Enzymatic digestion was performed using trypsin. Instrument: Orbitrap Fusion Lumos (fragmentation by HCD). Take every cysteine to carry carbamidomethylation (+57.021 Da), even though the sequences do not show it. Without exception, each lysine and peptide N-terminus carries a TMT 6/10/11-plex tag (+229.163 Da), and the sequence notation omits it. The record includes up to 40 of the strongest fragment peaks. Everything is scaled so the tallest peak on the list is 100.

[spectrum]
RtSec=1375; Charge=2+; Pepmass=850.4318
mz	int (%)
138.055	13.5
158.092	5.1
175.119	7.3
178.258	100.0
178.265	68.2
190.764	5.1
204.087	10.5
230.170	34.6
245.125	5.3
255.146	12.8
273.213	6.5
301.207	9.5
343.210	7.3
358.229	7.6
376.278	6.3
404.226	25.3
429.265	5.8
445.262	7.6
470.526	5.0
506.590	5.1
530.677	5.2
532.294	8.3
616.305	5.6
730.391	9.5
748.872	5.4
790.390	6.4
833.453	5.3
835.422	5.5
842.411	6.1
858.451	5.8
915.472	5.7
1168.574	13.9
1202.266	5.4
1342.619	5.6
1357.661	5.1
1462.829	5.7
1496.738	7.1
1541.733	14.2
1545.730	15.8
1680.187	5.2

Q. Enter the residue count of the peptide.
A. The peptide has 15 residues.

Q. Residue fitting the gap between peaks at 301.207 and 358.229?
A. The peaks are 57.022 apart, matching glycine (G) with residue mass 57.021.

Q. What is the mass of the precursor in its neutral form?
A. Using (m/z − 1.00728) × 2, the mass is 1698.849 Da.

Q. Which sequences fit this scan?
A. AGSSPTQGAQNEAPR (prob. 0.99)

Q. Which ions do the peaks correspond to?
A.
y1 +R	175.12
y3 +AP	343.21
y8	842.41
y11 +PTQ	1168.57
y13 +SS	1342.62
b1 +A	301.21
b2 +G	358.23
b3 +S	445.26
b4 +S	532.29
b6 +PT	730.39
b7 +Q	858.45
b8 +G	915.47
b12	1357.66
y1-NH3	158.09
y2-NH3	255.15
a1	273.21
cleaved tag	230.17

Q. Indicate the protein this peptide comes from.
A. Retinoic acid-induced protein 1 (H671_2g6634, A0A061IGD8), residues 642 to 656; it is shared, with other genes numbering 2.

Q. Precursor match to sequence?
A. The calculated m/z comes out at 850.4317, for an error of +0.1 ppm.

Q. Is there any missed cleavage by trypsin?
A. No, none.

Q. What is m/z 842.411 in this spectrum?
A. At m/z 842.411 the ion is y8, which denotes the last 8 residues (GAQNEAPR), charge 1+.